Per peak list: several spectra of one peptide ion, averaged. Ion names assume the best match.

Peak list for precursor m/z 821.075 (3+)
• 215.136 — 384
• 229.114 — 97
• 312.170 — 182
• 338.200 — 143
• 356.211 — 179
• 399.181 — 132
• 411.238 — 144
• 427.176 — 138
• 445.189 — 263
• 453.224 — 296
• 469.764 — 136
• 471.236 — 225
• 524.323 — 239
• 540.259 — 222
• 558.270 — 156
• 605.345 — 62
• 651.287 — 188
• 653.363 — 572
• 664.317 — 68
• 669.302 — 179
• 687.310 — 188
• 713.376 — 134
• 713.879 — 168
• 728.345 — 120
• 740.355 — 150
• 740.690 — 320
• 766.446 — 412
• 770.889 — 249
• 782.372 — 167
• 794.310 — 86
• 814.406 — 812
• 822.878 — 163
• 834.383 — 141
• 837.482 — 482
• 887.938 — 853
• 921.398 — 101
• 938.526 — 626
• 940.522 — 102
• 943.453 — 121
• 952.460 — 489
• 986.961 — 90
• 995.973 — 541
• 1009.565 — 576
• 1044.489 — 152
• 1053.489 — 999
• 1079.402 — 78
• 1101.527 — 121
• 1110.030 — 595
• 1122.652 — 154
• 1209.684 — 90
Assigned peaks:
312.170	y2
411.238	y3
524.323	y4
653.363	y5
766.446	y6
837.482	y7
938.526	y8
469.764	y8^2+
1009.565	y9
1122.652	y10
1209.684	y11
605.345	y11^2+
713.376	y13^2+
770.889	y14^2+
814.406	y15^2+
887.938	y16^2+
952.460	y17^2+
995.973	y18^2+
1053.489	y19^2+
1110.030	y20^2+
740.355	y20^3+
356.211	b3
471.236	b4
558.270	b5
687.310	b6
834.383	b7
921.398	b8
943.453	y17-H2O^2+
986.961	y18-H2O^2+
1044.489	y19-H2O^2+
1101.527	y20-NH3^2+
338.200	b3-H2O
453.224	b4-H2O
540.259	b5-H2O
669.302	b6-H2O
215.136	a2
229.114	int. ID
445.189	int. IDSE
713.879	y13^2+ isotope
740.690	y20^3+ isotope
Top candidate: EIIDSEFSDTDSLATAIELVHR, probability 99%
Monoisotopic mass: 2460.2020 Da; Share of listed intensity explained: 91%; Bonds covered: 18 of 21; Residues whose order the peaks leave open: E1-I2, T10-D11, H21-R22

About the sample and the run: This one is from Zea mays. How were the ions fragmented? By CID.